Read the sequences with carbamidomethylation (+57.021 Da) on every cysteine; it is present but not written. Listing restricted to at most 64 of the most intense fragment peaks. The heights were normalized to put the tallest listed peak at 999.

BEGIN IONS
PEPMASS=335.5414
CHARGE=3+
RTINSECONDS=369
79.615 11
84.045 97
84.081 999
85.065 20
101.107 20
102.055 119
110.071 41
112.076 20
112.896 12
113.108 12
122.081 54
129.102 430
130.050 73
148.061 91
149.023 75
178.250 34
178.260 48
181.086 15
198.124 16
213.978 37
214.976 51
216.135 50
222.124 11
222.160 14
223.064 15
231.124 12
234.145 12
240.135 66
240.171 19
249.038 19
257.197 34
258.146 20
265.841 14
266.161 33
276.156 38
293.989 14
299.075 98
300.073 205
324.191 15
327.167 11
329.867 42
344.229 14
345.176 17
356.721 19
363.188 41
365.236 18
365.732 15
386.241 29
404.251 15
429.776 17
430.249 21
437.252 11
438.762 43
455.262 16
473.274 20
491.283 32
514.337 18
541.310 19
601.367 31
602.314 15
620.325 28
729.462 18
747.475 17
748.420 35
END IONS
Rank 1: KKKEKSKE (95%)
Mods: none | Formula: C43H81N13O14 | Matched intensity: 67% | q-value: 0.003 | Taxon: Homo sapiens | Observed mass: 1003.602 Da | Residues whose order the peaks leave open: none
Assigned peaks:
  84.045 imm(E-H2O)
  84.081 imm(K-NH3)
  101.107 a1
  102.055 imm(E)
  129.102 b2++
  130.050 y1-H2O
  148.061 y1
  240.171 b2-NH3
  257.197 b2
  258.146 y2-H2O
  276.156 y2
  329.867 precursor-NH3+++
  344.229 int. KSK
  345.176 y3-H2O
  356.721 b6-NH3++
  363.188 y3
  365.236 b6++
  386.241 int. KKE
  430.249 y7-NH3++
  438.762 y7++
  473.274 y4-H2O
  491.283 y4
  514.337 b4
  602.314 y5-H2O
  620.325 y5
  729.462 b6
  748.420 y6

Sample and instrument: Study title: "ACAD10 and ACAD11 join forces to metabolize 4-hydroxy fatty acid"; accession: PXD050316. The biological material was derived from Homo sapiens. Digest: Glu-C. These are HCD spectra acquired on Orbitrap Fusion Lumos.